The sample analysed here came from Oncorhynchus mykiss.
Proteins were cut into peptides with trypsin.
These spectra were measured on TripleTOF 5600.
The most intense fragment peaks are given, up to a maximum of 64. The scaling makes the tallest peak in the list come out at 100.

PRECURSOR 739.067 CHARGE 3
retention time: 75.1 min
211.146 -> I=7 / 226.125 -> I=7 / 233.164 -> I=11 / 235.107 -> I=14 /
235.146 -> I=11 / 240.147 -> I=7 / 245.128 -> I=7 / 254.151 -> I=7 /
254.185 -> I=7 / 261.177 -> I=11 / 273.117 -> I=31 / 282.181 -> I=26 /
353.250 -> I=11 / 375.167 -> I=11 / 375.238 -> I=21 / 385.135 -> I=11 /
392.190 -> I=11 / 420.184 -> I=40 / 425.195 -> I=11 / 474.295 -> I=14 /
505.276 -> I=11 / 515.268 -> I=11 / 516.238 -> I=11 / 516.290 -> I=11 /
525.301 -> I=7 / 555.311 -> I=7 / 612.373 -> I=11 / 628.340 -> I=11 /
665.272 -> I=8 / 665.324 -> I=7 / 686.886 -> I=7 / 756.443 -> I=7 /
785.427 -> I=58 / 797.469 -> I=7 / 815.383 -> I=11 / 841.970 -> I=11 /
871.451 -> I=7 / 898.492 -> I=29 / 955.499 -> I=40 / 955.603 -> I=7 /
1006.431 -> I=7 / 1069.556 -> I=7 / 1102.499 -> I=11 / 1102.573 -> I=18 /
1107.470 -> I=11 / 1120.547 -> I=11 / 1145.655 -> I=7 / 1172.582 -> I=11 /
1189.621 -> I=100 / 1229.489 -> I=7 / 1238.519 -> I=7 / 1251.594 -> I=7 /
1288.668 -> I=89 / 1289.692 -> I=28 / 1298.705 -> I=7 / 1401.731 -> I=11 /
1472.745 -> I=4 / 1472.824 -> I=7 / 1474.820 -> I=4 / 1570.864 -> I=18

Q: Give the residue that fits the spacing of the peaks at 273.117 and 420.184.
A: The two peaks differ by 147.067; this matches phenylalanine (F), residue mass 147.068.

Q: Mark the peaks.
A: {"375.238": "y3", "474.295": "y4", "898.492": "y7", "955.499": "y8", "1102.573": "y9", "1189.621": "y10", "1288.668": "y11", "1472.824": "y13", "785.427": "y14 2+", "841.970": "y15 2+", "273.117": "b3", "420.184": "b4", "871.451": "b16 2+", "1172.582": "y10-NH3", "515.268": "b5-H2O", "516.238": "b5-NH3", "628.340": "b6-H2O", "1401.731": "b14-NH3", "245.128": "a3", "392.190": "a4", "235.107": "int SF", "282.181": "int LPA"}

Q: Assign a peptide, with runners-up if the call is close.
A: {"SGQFILPAIVSFGTWHVVTR": "probable, 90%"}

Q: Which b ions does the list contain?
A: b3, b4 and b16.

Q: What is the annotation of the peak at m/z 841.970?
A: You are looking at y15 2+ at m/z 841.970, which corresponds to the last 15 residues (LPAIVSFGTWHVVTR), charge 2+.

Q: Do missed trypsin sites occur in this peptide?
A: Missed cleavages: none.

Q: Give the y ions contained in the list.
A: y3, y4, y7, y8, y9, y10, y11, y13, y14 and y15.